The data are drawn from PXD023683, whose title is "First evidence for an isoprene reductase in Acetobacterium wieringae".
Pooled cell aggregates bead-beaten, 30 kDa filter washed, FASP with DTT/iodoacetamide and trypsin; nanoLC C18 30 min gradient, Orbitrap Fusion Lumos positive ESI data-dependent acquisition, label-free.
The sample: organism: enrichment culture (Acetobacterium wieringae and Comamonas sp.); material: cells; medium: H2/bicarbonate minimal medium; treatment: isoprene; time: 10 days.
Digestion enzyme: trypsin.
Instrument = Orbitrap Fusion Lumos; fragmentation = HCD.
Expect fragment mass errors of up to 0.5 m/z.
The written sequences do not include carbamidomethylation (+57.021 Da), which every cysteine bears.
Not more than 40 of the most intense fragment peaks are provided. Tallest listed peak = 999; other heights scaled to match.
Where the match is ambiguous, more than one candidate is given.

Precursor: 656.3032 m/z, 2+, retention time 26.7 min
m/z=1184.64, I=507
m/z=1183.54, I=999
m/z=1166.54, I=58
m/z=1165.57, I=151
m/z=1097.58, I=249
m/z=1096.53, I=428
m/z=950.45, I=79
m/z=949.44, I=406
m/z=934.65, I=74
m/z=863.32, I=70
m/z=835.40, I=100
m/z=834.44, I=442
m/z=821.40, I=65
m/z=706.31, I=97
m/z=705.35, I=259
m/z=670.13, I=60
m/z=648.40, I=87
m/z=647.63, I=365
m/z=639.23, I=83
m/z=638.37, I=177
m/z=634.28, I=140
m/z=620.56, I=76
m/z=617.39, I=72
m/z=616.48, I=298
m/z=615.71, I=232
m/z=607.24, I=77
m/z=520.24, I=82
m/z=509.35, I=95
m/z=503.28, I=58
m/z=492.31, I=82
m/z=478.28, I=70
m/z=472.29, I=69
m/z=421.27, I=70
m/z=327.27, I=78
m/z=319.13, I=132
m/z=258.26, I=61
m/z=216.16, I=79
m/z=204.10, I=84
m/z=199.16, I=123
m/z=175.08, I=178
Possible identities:
1. KSFDEANVMDR (confidence 99%)
Modified residues: none
Formula: C54H86N16O20S
Theoretical neutral mass: 1310.5925 Da
Intensity explained: 72%
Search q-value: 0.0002
Neutral mass: 1310.592 Da
Annotation:
m/z=1184.64, I=507 y10 13C
m/z=1183.54, I=999 y10
m/z=1166.54, I=58 ?
m/z=1165.57, I=151 y10-18
m/z=1097.58, I=249 y9 13C
m/z=1096.53, I=428 y9
m/z=950.45, I=79 y8 13C
m/z=949.44, I=406 y8
m/z=934.65, I=74 ?
m/z=863.32, I=70 ?
m/z=835.40, I=100 y7 13C
m/z=834.44, I=442 y7
m/z=821.40, I=65 ?
m/z=706.31, I=97 y6 13C
m/z=705.35, I=259 y6
m/z=670.13, I=60 ?
m/z=648.40, I=87 ?
m/z=647.63, I=365 precursor-18(2+)
m/z=639.23, I=83 ?
m/z=638.37, I=177 ?
m/z=634.28, I=140 y5
m/z=620.56, I=76 ?
m/z=617.39, I=72 ?
m/z=616.48, I=298 ?
m/z=615.71, I=232 ?
m/z=607.24, I=77 b5
m/z=520.24, I=82 y4
m/z=509.35, I=95 ?
m/z=503.28, I=58 y4-17
m/z=492.31, I=82 ?
m/z=478.28, I=70 b4
m/z=472.29, I=69 ?
m/z=421.27, I=70 y3
m/z=327.27, I=78 ?
m/z=319.13, I=132 ?
m/z=258.26, I=61 ?
m/z=216.16, I=79 b2
m/z=204.10, I=84 ?
m/z=199.16, I=123 b2-17
m/z=175.08, I=178 y1